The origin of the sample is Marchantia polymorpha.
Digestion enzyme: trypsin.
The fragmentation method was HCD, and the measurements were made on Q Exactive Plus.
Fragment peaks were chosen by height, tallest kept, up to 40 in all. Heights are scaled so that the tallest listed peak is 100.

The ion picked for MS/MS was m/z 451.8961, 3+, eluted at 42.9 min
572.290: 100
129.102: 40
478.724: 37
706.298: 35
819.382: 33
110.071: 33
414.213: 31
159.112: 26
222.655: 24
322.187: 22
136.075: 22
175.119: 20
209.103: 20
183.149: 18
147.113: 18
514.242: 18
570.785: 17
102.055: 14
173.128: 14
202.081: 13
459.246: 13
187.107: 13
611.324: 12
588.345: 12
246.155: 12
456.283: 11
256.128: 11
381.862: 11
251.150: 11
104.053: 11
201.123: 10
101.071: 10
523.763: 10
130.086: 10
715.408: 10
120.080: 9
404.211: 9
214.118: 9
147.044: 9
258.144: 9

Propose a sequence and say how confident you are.
  GGVIAHLSEDEAR - 99%

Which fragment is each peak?
175.119,y_1
246.155,y_2
706.298,y_6
819.382,y_7
478.724,y_8++
514.242,y_9++
570.785,y_10++
214.118,b_3
322.187,int IAH
102.055,E immonium
110.071,H immonium

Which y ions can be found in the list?
y1, y2, y6, y7, y8, y9 and y10.

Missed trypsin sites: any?
Missed sites: 0.

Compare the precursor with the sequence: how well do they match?
The m/z calculates to 451.8968, so the error is -1.5 ppm.

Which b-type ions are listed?
b3.